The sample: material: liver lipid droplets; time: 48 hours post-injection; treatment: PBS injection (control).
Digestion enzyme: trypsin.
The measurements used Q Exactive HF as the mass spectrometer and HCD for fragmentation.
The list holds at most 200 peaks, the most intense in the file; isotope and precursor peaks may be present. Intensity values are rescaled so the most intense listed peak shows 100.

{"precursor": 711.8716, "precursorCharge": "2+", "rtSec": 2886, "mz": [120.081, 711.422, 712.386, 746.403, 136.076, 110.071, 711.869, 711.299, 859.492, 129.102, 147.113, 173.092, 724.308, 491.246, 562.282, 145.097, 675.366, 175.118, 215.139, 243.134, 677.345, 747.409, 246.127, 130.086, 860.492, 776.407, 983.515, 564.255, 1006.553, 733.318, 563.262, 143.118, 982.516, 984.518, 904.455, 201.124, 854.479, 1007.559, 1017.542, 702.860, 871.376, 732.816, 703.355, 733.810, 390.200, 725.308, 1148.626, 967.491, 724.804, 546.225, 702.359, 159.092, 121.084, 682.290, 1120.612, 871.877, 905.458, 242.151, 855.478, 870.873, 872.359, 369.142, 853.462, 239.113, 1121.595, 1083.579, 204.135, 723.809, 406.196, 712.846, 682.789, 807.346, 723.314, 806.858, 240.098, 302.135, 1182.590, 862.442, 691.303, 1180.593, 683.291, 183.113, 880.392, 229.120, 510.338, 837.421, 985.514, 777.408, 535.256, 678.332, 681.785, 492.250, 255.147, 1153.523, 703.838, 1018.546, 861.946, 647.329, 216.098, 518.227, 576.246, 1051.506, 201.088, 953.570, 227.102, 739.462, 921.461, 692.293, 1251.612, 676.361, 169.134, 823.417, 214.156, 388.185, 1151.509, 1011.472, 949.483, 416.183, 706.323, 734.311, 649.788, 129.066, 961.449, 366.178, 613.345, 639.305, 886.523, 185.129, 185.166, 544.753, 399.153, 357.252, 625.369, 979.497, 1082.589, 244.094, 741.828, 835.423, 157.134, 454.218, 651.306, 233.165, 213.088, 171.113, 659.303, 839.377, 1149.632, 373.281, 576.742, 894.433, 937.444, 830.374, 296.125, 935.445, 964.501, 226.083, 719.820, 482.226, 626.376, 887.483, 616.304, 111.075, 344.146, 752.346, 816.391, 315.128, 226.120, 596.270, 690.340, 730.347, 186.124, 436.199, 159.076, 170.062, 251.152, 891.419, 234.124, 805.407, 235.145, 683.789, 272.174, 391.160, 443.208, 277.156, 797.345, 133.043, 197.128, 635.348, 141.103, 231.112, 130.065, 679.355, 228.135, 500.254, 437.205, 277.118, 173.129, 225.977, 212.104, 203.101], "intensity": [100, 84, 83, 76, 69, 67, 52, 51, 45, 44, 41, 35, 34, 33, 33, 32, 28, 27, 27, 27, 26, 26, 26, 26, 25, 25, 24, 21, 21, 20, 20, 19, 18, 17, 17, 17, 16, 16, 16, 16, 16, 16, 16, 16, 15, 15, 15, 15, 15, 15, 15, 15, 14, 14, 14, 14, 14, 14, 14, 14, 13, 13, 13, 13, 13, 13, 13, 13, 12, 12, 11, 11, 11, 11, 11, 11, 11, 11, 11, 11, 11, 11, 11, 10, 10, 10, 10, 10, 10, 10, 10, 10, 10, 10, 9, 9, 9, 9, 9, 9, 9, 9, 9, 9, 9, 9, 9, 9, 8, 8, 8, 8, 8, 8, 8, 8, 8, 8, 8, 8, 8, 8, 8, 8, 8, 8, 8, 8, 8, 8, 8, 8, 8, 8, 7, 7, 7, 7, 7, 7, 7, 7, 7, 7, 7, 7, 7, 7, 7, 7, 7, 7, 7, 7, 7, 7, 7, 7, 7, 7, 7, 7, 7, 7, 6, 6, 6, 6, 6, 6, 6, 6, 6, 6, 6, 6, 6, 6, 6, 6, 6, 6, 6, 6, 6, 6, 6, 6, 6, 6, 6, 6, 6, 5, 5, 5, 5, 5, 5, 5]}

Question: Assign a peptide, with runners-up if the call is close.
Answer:
1. ELYLQVLQNM(+15.99)R: 0.99

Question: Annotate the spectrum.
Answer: y1 +R at 175.118, y3 +NM(+15.99) at 436.199, y4 +Q at 564.255, y5 +L at 677.345, y6 +V at 776.407, y7 +Q at 904.455, y8 +L at 1017.542, y9 +Y at 1180.593, b2 +EL at 243.134, b3 +Y at 406.196, b5 +LQ at 647.329, b6 +V at 746.403, b7 +L at 859.492, y4-CH4SO at 500.254, b3-H2O at 388.185, b9-H2O at 1083.579, a2 at 215.139, precursor-H2O++ at 702.860, precursor++ at 711.869, Imm-Y at 136.076, precursor-H2O++ iso1 at 703.355, b6 iso1 at 747.409, y6 iso1 at 777.408, b7 iso1 at 860.492, y7 iso1 at 905.458, y8 iso1 at 1018.546

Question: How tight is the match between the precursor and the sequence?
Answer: The computed m/z is 711.8741; the error is therefore -3.5 ppm.